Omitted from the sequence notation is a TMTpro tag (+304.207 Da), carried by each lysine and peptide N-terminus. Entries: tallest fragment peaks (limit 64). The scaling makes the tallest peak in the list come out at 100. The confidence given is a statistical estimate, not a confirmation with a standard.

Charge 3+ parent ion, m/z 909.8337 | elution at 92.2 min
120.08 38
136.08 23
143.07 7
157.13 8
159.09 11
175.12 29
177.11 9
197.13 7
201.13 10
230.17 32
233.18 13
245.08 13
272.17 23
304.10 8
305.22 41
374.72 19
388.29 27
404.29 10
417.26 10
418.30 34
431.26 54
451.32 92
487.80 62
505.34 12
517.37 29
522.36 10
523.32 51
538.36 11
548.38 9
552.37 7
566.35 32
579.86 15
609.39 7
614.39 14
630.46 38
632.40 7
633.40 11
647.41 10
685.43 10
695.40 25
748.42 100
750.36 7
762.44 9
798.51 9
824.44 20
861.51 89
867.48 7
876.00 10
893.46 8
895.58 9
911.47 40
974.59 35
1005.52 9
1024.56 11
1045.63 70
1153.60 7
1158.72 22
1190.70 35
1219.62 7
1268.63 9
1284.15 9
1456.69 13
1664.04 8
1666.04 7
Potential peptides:
1. SLQDIIAILGMDELSEEDK [98%]
Calculated mass: 2726.4545 Da
Mass error: +9.1 ppm
Backbone bonds with an ion: 16 of 18
Precursor neutral mass: 2726.479 Da
Fragment matches:
201.13,internal-LS
245.08,internal-DE
304.10,internal-GMD
305.22,intact tag
451.32,y1
505.34,b2
566.35,y2
633.40,b3
695.40,y3
748.42,b4
824.44,y4
861.51,b5
893.46,y5-18
911.47,y5
974.59,b6
1024.56,y6
1045.63,b7
1153.60,y7
1158.72,b8
1268.63,y8
1456.69,y10

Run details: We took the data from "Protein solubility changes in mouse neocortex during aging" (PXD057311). Species of origin: Mus musculus. Recorded for this sample: run type: fraction series; material: neocortex; fraction: basic pH fraction 20. Enzyme: trypsin. Instrument and fragmentation method: Orbitrap Exploris 480, HCD.